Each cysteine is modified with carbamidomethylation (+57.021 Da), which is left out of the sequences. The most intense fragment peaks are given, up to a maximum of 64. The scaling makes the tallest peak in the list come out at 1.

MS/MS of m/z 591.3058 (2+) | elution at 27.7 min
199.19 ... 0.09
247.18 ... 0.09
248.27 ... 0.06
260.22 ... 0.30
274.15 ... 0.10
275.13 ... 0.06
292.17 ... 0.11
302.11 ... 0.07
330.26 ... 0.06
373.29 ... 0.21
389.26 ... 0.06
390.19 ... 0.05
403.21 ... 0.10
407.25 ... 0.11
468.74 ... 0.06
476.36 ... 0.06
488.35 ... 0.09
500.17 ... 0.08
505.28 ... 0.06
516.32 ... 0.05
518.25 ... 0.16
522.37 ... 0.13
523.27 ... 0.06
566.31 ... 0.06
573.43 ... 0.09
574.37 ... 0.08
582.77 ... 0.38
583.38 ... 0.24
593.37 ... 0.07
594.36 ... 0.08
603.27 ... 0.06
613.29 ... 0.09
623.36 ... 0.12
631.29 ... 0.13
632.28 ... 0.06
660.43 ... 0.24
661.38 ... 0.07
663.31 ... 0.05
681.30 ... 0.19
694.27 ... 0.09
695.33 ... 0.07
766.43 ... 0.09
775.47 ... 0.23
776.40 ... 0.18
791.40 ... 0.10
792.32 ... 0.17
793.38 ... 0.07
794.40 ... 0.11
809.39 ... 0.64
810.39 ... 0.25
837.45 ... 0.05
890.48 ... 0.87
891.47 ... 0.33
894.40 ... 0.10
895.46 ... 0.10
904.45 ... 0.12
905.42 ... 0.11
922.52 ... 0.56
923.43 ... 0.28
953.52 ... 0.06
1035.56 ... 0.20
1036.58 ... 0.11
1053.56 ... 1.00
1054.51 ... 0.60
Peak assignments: y2 at 260.22; a3 at 274.15; b3 at 302.11; b4 at 373.29; y3 at 389.26; y4 at 488.35; precursor-H2O²⁺ at 582.77; b6 at 623.36; b7 at 694.27; b8-H2O at 775.47; y7 at 809.39; y7 iso1 at 810.39; b9-H2O at 904.45; b9 at 922.52; b9 iso1 at 923.43; b10 at 1035.56; b10 iso1 at 1036.58
Suggested sequence: SVDASYAVELK (uncertain, 55%) or SVDSAYAVELK (outside chance, 20%) or anything else (outside chance, 25%)
Neutral mass: 1180.597 Da

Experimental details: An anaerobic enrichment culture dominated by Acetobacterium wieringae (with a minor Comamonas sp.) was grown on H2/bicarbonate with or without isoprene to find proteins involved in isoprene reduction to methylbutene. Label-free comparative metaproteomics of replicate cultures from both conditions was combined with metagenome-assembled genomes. Recorded for this sample: organism: enrichment culture (Acetobacterium wieringae and Comamonas sp.); material: cells; medium: H2/bicarbonate minimal medium; treatment: isoprene; time: 10 days. For digestion, trypsin was used. The measurements used Orbitrap Fusion Lumos as the mass spectrometer and HCD for fragmentation. The fragment scans are low resolution (about ±0.5 m/z).